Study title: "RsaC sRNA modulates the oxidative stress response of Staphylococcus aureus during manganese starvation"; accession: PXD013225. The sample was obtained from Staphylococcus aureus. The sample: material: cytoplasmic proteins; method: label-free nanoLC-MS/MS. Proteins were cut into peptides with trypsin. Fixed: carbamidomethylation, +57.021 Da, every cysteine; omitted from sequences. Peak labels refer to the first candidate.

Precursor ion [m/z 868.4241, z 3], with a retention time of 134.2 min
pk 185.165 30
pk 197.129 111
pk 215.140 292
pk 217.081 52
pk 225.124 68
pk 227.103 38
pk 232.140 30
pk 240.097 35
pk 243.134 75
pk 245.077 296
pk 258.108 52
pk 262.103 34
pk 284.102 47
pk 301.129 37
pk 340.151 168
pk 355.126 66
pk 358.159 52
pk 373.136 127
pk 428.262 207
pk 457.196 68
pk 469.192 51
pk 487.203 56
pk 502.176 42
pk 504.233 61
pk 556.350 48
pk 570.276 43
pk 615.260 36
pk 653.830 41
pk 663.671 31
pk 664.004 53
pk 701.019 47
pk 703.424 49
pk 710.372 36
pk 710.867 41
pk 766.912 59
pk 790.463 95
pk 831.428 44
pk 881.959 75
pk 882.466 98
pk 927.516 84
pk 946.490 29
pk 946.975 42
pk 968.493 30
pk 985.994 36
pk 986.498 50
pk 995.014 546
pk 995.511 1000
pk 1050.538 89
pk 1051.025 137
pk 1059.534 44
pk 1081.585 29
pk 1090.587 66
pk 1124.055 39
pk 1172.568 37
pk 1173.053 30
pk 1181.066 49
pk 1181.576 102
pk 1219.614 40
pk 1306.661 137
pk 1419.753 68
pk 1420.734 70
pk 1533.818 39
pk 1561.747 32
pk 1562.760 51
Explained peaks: 232.140 (y2 +GR) | 428.262 (y4 +PV) | 556.350 (y5 +K) | 703.424 (y6 +F) | 790.463 (y7 +S) | 927.516 (y8 +H) | 1090.587 (y9 +Y) | 1219.614 (y10 +E) | 1306.661 (y11 +S) | 653.830 (y11 2+) | 1419.753 (y12 +L) | 710.372 (y12 2+) | 766.912 (y13 2+ +L) | 831.428 (y14 2+ +E) | 881.959 (y15 2+ +T) | 946.490 (y16 2+ +E) | 995.014 (y17 2+ +P) | 1181.066 (y20 2+ +DEQ) | 243.134 (b2 +EI) | 358.159 (b3 +D) | 487.203 (b4 +E) | 615.260 (b5 +Q) | 985.994 (y17-H2O 2+) | 986.498 (y17-NH3 2+) | 1050.538 (y18-NH3 2+) | 1172.568 (y20-NH3 2+) | 225.124 (b2-H2O) | 340.151 (b3-H2O) | 469.192 (b4-H2O) | 215.140 (a2) | 197.129 (internal PV) | 217.081 (internal SE) | 227.103 (internal PE) | 240.097 (internal EQ-H2O) | 245.077 (internal DE) | 258.108 (internal EQ) | 301.129 (internal YH) | 355.126 (internal DEQ-H2O) | 373.136 (internal DEQ) | 570.276 (internal PETEL) | 710.867 (y12 2+ iso1) | 882.466 (y15 2+ iso1) | 995.511 (y17 2+ iso1) | 1181.576 (y20 2+ iso1)
Matches:
  EIDEQPETELLSEYHSFKPVGR (high, 99%)
Modifications: none
Elemental formula: C115H175N29O40
Theoretical neutral mass: 2602.2551 Da
Mass error: -1.8 ppm
Intensity explained: 83%
Backbone bonds with an ion: 18 of 21
Protein: DNA-directed RNA polymerase subunit omega (rpoZ, P66725)
Location: 29-50
Neutral mass: 2602.250 Da
Residues whose order the peaks leave open: E1-I2, P19-V20, G21-R22